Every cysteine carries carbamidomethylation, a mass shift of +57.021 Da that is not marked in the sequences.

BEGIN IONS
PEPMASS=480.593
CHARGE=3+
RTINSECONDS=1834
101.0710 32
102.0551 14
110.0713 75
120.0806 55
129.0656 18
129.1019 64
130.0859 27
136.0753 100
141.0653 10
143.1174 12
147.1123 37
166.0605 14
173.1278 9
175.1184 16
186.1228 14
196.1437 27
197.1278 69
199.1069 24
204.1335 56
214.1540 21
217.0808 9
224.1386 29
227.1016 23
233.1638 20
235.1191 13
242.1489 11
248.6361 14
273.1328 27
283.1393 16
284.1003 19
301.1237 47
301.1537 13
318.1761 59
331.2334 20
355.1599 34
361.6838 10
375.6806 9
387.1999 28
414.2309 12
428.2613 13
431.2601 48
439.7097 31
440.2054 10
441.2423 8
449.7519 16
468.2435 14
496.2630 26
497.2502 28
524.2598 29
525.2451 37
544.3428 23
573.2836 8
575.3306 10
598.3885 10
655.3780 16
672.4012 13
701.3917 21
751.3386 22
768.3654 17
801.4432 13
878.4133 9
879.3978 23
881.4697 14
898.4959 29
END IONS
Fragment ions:
147.1123 y1 +K
204.1335 y2 +G
318.1761 y3 +N
431.2601 y4 +I
544.3428 y5 +I
672.4012 y6 +Q
801.4432 y7 +E
898.4959 y8 +P
449.7519 y8++
242.1489 b2 +QL
768.3654 b6
129.1019 y1-H2O
130.0859 y1-NH3
186.1228 y2-H2O
414.2309 y4-NH3
655.3780 y6-NH3
881.4697 y8-NH3
441.2423 y8-NH3++
224.1386 b2-H2O
387.1999 b3-H2O
524.2598 b4-H2O
525.2451 b4-NH3
751.3386 b6-NH3
375.6806 b6-H2O++
878.4133 b7-H2O
879.3978 b7-NH3
439.7097 b7-H2O++
440.2054 b7-NH3++
101.0710 a1
214.1540 a2
199.1069 int(PE-CO)
227.1016 int(PE)
235.1191 int(HP)
355.1599 int(PEQ)
468.2435 int(PEQI)
102.0551 immonium E
110.0713 immonium H
136.0753 immonium Y
Peptide matches:
* QLYHPEQIINGK: almost certain
Monoisotopic mass: 1438.7569 Da
Explained intensity: 66%
Backbone bonds with an ion: 9 of 11
Protein match: Tubulin alpha chain (Q5G916)
Position in protein: 85-96
Observed mass: 1438.757 Da
Residues the ladder does not order: Q1-L2, Y3-H4

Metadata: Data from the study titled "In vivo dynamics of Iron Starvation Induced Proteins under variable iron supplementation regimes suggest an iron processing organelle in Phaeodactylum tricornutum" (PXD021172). Derived from Phaeodactylum tricornutum. The study follows the in vivo localisation of fluorescently tagged iron starvation induced proteins in the diatom Phaeodactylum tricornutum under different iron sources and iron status. A global proteomic analysis compared iron-deficient cells with iron-deficient cells exposed to the siderophore-analogue gallium-desferrichrome (Ga(III)-DFCH) to identify cellular responses to siderophores. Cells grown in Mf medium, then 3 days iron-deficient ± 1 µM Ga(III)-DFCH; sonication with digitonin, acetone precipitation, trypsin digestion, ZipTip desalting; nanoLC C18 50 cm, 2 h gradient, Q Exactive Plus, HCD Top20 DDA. Conditions of this sample: material: cells. Proteins were cut into peptides with trypsin. What were the spectra measured on? Q Exactive Plus.